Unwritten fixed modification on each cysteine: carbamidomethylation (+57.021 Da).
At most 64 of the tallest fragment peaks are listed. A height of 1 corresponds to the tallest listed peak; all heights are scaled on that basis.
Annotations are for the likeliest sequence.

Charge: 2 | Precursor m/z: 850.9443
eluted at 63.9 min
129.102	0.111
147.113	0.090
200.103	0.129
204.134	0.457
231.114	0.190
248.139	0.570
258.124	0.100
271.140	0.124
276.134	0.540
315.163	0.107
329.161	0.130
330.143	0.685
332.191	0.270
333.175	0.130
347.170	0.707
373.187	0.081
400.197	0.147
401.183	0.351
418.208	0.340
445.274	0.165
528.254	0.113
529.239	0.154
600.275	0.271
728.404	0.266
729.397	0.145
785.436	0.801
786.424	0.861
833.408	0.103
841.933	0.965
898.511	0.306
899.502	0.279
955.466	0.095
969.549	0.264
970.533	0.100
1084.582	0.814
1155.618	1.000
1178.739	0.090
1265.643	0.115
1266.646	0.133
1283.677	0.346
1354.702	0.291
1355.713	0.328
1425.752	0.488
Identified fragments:
129.102  y1-H2O
147.113  y1
200.103  int AQ
204.134  y2
248.139  a2
258.124  b2-H2O
271.140  int AAQ
276.134  b2
315.163  y3-NH3
329.161  b3-H2O
330.143  b3-NH3
332.191  y3
347.170  b3
400.197  b4-H2O
401.183  b4-NH3
418.208  b4
445.274  y4
528.254  b5-H2O
529.239  b5-NH3
600.275  b6-NH3
728.404  y6
785.436  y7
841.933  prec-H2O++
898.511  y8
955.466  b10-H2O
969.549  y9
1084.582  y10
1155.618  y11
1266.646  y12-NH3
1283.677  y12
1354.702  y13
1355.713  y13 iso1
1425.752  y14
Best match: QFAAQAN[Deamidated]AIGPWIQGK
Reliability: secure, 98%
Modifications: deamidation on N7; Theoretical neutral mass: 1699.8682 Da; Bond coverage: 13 of 15; Taxon: Mus musculus

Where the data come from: The sample originates from Mus musculus. Conditions of this sample: extract: anion exchange (Resource Q) protein complex fraction, SDS-PAGE lane in-gel digest. Proteins were subjected to digestion with trypsin. The mass spectrometer used was Q Exactive, with HCD as the fragmentation method.